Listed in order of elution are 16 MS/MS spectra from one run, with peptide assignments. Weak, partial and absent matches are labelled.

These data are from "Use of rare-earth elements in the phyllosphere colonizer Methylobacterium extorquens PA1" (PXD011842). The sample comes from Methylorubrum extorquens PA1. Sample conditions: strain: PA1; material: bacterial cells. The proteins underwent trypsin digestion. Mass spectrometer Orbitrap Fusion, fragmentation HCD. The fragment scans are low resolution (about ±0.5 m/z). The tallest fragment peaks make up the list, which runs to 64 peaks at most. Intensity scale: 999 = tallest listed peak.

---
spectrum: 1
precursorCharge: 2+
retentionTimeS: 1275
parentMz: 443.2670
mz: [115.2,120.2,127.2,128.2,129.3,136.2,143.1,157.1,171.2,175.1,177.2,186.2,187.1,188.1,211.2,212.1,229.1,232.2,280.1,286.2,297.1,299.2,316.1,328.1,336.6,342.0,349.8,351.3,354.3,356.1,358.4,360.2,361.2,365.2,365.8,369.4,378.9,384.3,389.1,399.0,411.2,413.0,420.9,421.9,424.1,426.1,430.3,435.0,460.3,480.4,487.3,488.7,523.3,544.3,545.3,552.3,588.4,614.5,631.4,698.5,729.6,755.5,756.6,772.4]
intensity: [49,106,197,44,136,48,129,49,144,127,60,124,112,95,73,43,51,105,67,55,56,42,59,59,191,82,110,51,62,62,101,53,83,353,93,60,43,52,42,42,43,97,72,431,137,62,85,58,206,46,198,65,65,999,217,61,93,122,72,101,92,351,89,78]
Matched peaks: 175.1: y1 +R, 430.3: y4 +AIA, 487.3: y5 +G, 544.3: y6 +G, 336.6: y7(2+) +K, 729.6: y8 +G, 365.2: y8(2+), 229.1: y2-NH3, 129.3: a1, 186.2: a2, 545.3: y6 M+1
Candidate: (carb)-IGKGGAIAR
Assignment confidence: medium
Lower-ranked matches: IGK(carb)GGAIAR - very low
Localization is not certain.
Taxon: Methylorubrum extorquens

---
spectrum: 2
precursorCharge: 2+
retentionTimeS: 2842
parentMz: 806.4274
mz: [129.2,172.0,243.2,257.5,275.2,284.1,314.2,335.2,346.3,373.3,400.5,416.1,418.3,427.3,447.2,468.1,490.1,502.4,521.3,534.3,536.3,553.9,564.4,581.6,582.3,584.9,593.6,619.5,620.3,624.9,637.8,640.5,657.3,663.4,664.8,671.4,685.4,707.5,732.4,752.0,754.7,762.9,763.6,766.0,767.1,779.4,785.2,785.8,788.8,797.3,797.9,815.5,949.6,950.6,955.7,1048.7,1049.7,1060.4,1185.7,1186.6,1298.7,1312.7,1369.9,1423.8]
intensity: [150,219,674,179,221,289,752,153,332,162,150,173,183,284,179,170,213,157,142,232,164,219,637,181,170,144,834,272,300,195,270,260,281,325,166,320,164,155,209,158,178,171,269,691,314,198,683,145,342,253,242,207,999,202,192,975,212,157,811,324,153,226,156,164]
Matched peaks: 275.2: y2 +QK, 346.3: y3 +A, 447.2: y4 +T, 534.3: y5 +S, 949.6: y10, 1048.7: y11 +V, 1185.7: y12 +H, 593.6: y12(2+), 1298.7: y13 +I, 1369.9: y14 +A, 685.4: y14(2+), 172.0: b2 +(carb)-GA, 243.2: b3 +A, 314.2: b4 +A, 427.3: b5 +I, 564.4: b6 +H, 663.4: b7 +V, 129.2: y1-H2O, 1423.8: y15-NH3, 732.4: b8-H2O, 536.3: a6, 950.6: y10 M+1, 1049.7: y11 M+1, 1186.6: y12 M+1
Candidate: (carb)-GAAAIHVSTGGLSTAQK
Assignment confidence: fairly high
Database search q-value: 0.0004; Order taken from the database: G1-A2, S8-L12, Q16-K17

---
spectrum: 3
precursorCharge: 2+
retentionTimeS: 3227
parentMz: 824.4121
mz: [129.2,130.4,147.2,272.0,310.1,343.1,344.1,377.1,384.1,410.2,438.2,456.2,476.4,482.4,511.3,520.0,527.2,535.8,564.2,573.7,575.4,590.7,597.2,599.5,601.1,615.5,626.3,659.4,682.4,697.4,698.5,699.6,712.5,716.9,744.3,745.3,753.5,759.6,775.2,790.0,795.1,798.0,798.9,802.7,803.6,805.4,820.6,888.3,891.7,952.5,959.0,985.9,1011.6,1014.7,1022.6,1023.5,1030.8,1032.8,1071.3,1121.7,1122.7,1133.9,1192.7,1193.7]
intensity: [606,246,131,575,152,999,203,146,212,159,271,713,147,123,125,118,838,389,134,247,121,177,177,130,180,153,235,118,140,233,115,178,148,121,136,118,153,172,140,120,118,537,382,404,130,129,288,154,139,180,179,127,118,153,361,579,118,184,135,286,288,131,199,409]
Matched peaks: 147.2: y1 +K, 310.1: y2 +Y, 575.4: y5 +HGA, 476.4: y9(2+), 1022.6: y10 +A, 1121.7: y11 +V, 272.0: b2 +(cam)-VD, 343.1: b3 +A, 456.2: b4 +L, 527.2: b5 +A, 626.3: b6 +V, 697.4: b7 +A, 129.2: a1 or y1-H2O, 438.2: y4 or b4-H2O, 1192.7: y12 or b12-H2O, 698.5: b7 M+1
Candidate: (cam)-VDALAVAMGTSHGAYK
Assignment confidence: medium

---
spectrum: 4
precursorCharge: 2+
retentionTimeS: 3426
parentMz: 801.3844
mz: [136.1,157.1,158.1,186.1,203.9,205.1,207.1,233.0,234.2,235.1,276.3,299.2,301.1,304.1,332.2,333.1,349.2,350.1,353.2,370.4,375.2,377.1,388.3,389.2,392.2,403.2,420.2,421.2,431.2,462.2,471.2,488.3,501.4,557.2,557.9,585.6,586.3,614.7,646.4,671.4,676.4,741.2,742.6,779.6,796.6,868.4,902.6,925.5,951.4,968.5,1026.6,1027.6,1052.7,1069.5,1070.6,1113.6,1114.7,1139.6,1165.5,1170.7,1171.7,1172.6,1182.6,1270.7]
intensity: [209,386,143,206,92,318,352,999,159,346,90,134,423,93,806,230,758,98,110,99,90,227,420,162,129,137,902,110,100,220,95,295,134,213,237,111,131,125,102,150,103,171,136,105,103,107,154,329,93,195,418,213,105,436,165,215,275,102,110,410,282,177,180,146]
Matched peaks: 276.3: y2 +EK, 462.2: y3 +W, 968.5: y7, 1069.5: y8 +T, 1182.6: y9 +I, 235.1: b2 +AY, 349.2: b3 +N, 420.2: b4 +A, 1165.5: y9-NH3, 332.2: b3-NH3, 403.2: b4-NH3, 207.1: a2, 392.2: a4, 951.4: b9-H2O or y7-NH3, 136.1: imm. Y, 350.1: b3 M+1, 421.2: b4 M+1, 1070.6: y8 M+1
Candidate: AYNAITGDYK(carb)WEK
Assignment confidence: medium
Lower-ranked matches: AYNAITGDYKWEK(carb) - very low
Localization is not certain.

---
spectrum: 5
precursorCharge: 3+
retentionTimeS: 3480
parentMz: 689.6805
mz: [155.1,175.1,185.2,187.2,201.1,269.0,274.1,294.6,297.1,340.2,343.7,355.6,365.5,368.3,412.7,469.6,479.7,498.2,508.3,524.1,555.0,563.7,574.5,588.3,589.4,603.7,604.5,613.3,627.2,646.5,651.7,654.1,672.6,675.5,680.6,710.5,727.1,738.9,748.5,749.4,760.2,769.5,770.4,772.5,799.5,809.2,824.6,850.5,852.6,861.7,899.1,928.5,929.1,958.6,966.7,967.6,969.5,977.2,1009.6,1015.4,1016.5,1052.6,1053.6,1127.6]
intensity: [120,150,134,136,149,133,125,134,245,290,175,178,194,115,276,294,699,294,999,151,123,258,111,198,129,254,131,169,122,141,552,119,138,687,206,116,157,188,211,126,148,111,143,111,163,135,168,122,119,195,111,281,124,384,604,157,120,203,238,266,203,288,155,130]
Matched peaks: 175.1: y1 +R, 588.3: y4 +HFE, 748.5: y5 +C(cam), 861.7: y6 +I, 958.6: y7 +P, 479.7: y7(2+), 1015.4: y8 +G, 508.3: y8(2+), 928.5: y15(2+), 977.2: y16(2+) +P, 824.6: b7, 1052.6: b9 +VE, 809.2: b14(2+), 651.7: y16(3+) or b12-H2O(2+), 749.4: y5 M+1, 1016.5: y8 M+1, 1053.6: b9 M+1
Candidate: (carb)-APPRPVYVEGPIC(cam)HFER
Assignment confidence: medium

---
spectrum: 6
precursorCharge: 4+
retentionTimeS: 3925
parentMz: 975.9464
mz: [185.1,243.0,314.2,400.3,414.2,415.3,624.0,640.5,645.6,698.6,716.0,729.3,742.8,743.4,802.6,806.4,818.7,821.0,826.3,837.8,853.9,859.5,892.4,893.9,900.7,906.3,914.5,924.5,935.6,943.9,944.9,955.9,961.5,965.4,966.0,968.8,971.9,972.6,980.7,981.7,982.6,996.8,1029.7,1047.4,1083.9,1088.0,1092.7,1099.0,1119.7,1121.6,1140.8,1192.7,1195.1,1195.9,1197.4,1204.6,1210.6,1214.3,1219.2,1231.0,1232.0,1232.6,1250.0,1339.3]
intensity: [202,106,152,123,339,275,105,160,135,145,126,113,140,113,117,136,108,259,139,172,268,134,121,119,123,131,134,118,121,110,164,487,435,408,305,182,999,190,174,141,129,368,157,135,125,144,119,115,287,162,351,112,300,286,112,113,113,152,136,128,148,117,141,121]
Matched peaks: no assignments
Candidate: unknown

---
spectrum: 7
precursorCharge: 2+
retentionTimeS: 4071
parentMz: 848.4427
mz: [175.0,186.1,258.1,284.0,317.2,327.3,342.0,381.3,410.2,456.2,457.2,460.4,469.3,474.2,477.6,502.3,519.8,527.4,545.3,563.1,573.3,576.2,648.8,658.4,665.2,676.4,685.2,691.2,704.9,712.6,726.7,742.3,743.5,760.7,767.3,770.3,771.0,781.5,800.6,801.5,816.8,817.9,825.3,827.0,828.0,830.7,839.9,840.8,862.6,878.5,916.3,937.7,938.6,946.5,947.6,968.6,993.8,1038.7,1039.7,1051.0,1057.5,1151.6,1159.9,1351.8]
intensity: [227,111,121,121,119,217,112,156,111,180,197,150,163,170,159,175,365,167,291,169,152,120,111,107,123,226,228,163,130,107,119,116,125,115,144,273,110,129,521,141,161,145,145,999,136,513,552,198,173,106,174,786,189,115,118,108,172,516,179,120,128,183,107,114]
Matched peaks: 175.0: y1 +R, 502.3: y4 +NNV, 573.3: y5 +A, 743.5: y7 +GI, 800.6: y8 +G, 937.7: y9 +H, 469.3: y9(2+), 1038.7: y10 +T, 519.8: y10(2+), 1151.6: y11 +L, 1351.8: y13 +EA, 676.4: y13(2+), 474.2: b4, 545.3: b5 +A, 658.4: b6 +L, 327.3: b3-H2O, 456.2: b4-H2O, 527.4: b5-H2O, 878.5: b8-H2O, 317.2: a3, 839.9: precursor-H2O(2+), 801.5: y8 M+1, 938.6: y9 M+1, 1039.7: y10 M+1
Candidate: (carb)-SLTEALTHGGIANNVR
Assignment confidence: medium

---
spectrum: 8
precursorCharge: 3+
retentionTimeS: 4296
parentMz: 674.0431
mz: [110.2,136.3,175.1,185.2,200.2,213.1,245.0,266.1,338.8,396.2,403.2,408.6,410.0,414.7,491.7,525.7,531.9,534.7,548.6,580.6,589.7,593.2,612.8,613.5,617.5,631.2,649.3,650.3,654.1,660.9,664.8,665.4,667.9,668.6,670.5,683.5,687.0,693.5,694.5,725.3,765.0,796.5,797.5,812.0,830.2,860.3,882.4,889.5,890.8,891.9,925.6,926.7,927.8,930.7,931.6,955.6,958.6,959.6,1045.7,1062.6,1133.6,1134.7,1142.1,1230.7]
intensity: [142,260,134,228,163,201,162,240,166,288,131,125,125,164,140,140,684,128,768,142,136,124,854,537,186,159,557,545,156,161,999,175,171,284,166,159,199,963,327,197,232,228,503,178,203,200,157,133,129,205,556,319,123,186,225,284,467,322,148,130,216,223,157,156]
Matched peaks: no assignments
Candidate: not identified

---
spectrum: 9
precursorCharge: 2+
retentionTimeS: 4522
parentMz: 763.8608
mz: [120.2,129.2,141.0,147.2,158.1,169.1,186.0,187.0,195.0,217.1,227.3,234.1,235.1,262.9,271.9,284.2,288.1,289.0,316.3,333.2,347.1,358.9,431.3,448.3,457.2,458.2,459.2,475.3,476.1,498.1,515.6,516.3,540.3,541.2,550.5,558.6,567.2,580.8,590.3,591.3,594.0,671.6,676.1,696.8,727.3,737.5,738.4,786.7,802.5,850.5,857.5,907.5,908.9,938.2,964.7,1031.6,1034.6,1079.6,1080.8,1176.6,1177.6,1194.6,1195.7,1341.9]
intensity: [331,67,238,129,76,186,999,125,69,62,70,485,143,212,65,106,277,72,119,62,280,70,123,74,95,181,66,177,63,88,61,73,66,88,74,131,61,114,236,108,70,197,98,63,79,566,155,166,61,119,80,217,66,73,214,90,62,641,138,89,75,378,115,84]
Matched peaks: 147.2: y1 +K, 234.1: y2 +S, 347.1: y3 +L, 475.3: y4 +Q, 590.3: y5 +D, 737.5: y6 +F, 850.5: y7 +L, 907.5: y8 +G, 964.7: y9 +G, 1079.6: y10 +N(deam), 540.3: y10(2+), 1194.6: y11 +D, 1341.9: y12 +F, 671.6: y12(2+), 186.0: b2 +AN, 333.2: b3 +F, 448.3: b4 +D, 129.2: y1-H2O, 217.1: y2-NH3, 457.2: y4-H2O, 458.2: y4-NH3, 1176.6: y11-H2O, 169.1: b2-NH3, 316.3: b3-NH3, 431.3: b4-NH3, 1034.6: b10-H2O, 158.1: a2, 120.2: imm. F, 459.2: y4-NH3 M+1, 591.3: y5 M+1, 738.4: y6 M+1, 1195.7: y11 M+1
Candidate: ANFDN(deam)GGLFDQLSK
Assignment confidence: high
Order taken from the database: A1-N2

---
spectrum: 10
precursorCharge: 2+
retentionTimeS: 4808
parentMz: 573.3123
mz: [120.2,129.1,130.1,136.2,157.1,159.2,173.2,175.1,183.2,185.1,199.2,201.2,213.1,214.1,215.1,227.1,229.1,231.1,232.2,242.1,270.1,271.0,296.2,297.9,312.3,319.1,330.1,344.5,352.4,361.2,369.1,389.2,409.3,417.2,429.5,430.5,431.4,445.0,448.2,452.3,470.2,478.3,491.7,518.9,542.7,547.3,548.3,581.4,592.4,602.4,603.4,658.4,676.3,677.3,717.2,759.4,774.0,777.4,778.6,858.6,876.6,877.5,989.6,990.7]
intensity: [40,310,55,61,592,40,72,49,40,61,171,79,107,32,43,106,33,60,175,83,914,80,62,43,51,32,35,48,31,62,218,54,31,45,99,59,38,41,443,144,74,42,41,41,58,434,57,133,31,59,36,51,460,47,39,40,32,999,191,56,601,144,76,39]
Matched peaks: 175.1: y1 +R, 232.2: y2 +G, 361.2: y3 +E, 448.2: y4 +S, 547.3: y5 +V, 676.3: y6 +E, 777.4: y7 +T, 876.6: y8 +V, 989.6: y9 +I, 157.1: b1 +(carb)-L, 270.1: b2 +I, 369.1: b3 +V, 470.2: b4 +T, 215.1: y2-NH3, 658.4: y6-H2O, 759.4: y7-H2O, 858.6: y8-H2O, 452.3: b4-H2O, 581.4: b5-H2O, 129.1: a1, 242.1: a2, 548.3: y5 M+1, 677.3: y6 M+1, 778.6: y7 M+1, 877.5: y8 M+1, 990.7: y9 M+1
Candidate: (carb)-LIVTEVSEGR
Assignment confidence: fairly high
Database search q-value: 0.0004; Taxon: Methylorubrum extorquens; Order taken from the database: none

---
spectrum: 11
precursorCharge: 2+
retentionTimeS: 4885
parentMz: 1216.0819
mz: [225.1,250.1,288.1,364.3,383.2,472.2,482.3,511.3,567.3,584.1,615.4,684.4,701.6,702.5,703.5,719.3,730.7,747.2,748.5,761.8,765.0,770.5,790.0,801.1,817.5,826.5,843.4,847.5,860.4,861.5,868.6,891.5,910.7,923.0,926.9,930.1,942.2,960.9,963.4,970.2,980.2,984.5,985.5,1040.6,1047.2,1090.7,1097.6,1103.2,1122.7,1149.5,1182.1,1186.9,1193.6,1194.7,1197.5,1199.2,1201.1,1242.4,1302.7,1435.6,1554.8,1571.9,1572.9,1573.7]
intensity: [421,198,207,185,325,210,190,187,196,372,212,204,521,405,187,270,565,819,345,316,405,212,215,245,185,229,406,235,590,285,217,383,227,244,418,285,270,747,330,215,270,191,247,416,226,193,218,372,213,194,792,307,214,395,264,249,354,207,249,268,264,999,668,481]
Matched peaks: 288.1: y2 +IR, 701.6: y6, 1090.7: y9 +IYI, 1571.9: y14, 383.2: b3 +(carb)-SHD, 584.1: b5 +SN, 747.2: b6 +Y, 860.4: b7 +L, 684.4: y6-NH3, 1302.7: y11-H2O, 1554.8: y14-NH3, 250.1: b2-H2O, 567.3: b5-NH3, 719.3: a6, 843.4: b7-NH3 or y15(2+), 861.5: b7 M+1, 1572.9: y14 M+1
Candidate: (carb)-SHDSNYLPGPDDIYISPTQIR
Assignment confidence: very low

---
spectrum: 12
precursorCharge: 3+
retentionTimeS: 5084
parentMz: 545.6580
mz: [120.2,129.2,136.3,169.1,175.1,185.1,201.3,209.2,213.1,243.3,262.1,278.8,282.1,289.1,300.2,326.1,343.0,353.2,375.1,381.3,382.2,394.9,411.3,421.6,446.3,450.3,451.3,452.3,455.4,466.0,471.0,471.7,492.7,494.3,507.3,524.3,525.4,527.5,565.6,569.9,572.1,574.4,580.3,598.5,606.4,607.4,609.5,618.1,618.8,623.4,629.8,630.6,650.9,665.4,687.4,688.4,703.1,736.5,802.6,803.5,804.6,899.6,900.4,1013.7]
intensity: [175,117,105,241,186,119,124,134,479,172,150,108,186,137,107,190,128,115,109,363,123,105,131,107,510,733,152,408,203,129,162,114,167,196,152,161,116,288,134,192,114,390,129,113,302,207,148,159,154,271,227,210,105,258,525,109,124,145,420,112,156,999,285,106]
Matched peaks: 175.1: y1 +R, 262.1: y2 +S, 446.3: y4 +AI, 574.4: y5 +Q, 687.4: y6 +L, 802.6: y7 +D, 899.6: y8 +P, 450.3: y8(2+), 243.3: b2 +(carb)-AK, 411.3: b4 +PA, 524.3: b5 +L, 623.4: b6 +V, 736.5: b7 +L, 606.4: b6-NH3, 688.4: y6 M+1, 803.5: y7 M+1, 900.4: y8 M+1
Candidate: (carb)-AKPALVLPDLQAISR
Assignment confidence: low
Lower-ranked matches: AK(carb)PALVLPDLQAISR - very low
Localization is not certain.
Taxon: Methylorubrum extorquens

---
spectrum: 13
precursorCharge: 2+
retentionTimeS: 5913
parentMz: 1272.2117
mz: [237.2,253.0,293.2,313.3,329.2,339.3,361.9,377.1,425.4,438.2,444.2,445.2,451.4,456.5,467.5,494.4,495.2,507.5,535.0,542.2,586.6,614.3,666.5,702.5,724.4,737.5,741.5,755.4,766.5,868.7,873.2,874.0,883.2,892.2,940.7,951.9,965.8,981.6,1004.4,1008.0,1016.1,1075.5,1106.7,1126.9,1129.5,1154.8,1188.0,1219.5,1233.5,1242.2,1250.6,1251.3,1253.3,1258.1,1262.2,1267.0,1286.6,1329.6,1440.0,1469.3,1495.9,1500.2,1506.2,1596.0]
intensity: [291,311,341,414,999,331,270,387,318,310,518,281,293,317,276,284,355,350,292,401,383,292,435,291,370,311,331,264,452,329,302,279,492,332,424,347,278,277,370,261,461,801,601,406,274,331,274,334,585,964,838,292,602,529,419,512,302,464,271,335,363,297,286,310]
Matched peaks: 329.2: y3 +PGR, 444.2: y4 +D, 614.3: y6 +GI, 883.2: y9 +GVL, 1154.8: y12 +GVN(deam), 1495.9: y17, 438.2: b5, 495.2: b6 +G, 1233.5: b16, 981.6: y10-NH3
Candidate: VAGPIGGIVGGAVGGAVGGVN(deam)GVLGIDPGR
Assignment confidence: low
Lower-ranked matches: VAGPIGGIVGGAVGGAVGGVNGVLGIDPGR isolated at M+1 - very low
The 1 Da shift has two readings: isotope or deamidation.

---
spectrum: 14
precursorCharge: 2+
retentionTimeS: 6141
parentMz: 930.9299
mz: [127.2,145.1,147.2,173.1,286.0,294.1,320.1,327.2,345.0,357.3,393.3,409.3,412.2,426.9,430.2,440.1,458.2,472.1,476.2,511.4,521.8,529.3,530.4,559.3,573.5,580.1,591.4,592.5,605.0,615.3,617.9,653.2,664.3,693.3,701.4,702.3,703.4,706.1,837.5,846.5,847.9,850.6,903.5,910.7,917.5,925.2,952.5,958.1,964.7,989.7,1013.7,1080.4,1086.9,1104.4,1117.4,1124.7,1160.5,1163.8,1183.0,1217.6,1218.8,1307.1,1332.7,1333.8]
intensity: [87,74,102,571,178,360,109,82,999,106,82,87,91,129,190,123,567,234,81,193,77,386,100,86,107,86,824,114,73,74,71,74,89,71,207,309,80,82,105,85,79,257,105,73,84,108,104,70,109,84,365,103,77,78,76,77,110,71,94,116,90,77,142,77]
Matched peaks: 147.2: y1 +K, 294.1: y2 +F, 393.3: y3 +V, 591.4: y5 +PT, 850.6: y7 +MQ, 1013.7: y8 +Y, 1160.5: y9 +F, 1217.6: y10 +G, 1332.7: y11 +D, 702.3: y12(2+) +A, 173.1: b1 +(carb)-E, 345.0: b3 +GD, 458.2: b4 +L, 529.3: b5 +A, 701.4: b7 +DG, 476.2: y4-H2O, 573.5: y5-H2O, 327.2: b3-H2O, 440.1: b4-H2O, 511.4: b5-H2O, 145.1: a1, 430.2: a4, 530.4: b5 M+1, 592.5: y5 M+1, 1218.8: y10 M+1, 1333.8: y11 M+1
Candidate: (carb)-EGDLADGFYMQPTVFK
Assignment confidence: fairly high
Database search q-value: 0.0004; Taxon: Methylorubrum extorquens; Order taken from the database: G2-D3, M10-Q11, P12-T13

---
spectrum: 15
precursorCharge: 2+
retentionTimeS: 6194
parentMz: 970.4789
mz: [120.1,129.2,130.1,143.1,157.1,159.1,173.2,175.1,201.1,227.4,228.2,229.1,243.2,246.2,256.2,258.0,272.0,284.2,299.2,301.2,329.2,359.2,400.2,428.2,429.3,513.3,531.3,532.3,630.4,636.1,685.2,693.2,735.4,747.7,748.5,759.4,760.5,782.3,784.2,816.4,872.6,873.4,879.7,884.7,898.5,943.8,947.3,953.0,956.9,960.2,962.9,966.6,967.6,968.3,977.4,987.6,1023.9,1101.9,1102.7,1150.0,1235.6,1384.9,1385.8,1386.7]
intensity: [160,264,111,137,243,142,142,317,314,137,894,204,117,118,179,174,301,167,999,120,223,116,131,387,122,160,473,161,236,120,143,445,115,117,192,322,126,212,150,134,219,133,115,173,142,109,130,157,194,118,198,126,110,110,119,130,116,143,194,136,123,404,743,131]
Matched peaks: 175.1: y1 +R, 246.2: y2 +A, 359.2: y3 +I, 531.3: y5 +GD, 630.4: y6 +V, 759.4: y7 +E, 872.6: y8 +I, 987.6: y9 +D, 1384.9: y12 +PWN, 693.2: y12(2+), 157.1: b1 +(carb)-L, 228.2: b2 +A, 299.2: b3 +A, 428.2: b4 +E, 513.3: y5-H2O, 129.2: a1, 400.2: a4, 159.1: imm. W, 429.3: b4 M+1, 532.3: y5 M+1, 760.5: y7 M+1
Candidate: (carb)-LAAEQPWNDIEVGDIAR
Assignment confidence: fairly high
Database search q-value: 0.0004; Taxon: Methylorubrum extorquens; Order taken from the database: P6-N8, G13-D14

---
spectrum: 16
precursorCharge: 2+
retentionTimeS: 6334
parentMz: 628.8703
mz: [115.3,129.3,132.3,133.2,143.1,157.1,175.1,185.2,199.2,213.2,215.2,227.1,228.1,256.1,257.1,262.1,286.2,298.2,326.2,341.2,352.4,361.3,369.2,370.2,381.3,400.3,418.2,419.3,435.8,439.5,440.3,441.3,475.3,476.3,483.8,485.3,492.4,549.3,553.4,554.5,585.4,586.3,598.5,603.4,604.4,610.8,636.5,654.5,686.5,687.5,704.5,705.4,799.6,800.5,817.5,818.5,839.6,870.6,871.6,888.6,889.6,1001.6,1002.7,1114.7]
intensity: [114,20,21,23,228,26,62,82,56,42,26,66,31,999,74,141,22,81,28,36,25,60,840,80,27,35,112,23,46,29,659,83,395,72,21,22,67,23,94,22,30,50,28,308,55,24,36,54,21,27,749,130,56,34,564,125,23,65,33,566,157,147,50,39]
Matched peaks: 175.1: y1 +R, 262.1: y2 +S, 361.3: y3 +V, 418.2: y4 +G, 475.3: y5 +G, 603.4: y6 +Q, 704.5: y7 +T, 817.5: y8 +L, 888.6: y9 +A, 1001.6: y10 +L, 1114.7: y11 +L, 143.1: b1 +(carb)-V, 256.1: b2 +L, 369.2: b3 +L, 440.3: b4 +A, 553.4: b5 +L, 654.5: b6 +T, 839.6: b8 +QG, 157.1: y1-H2O, 585.4: y6-H2O, 586.3: y6-NH3, 799.6: y8-H2O, 870.6: y9-H2O, 636.5: b6-H2O, 115.3: a1, 341.2: a3, 370.2: b3 M+1, 419.3: y4 M+1, 441.3: b4 M+1, 476.3: y5 M+1, 554.5: b5 M+1, 604.4: y6 M+1, 705.4: y7 M+1, 818.5: y8 M+1, 871.6: y9-H2O M+1, 889.6: y9 M+1, 1002.7: y10 M+1
Candidate: (carb)-VLLALTQGGVSR
Assignment confidence: fairly high
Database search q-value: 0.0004; Order taken from the database: none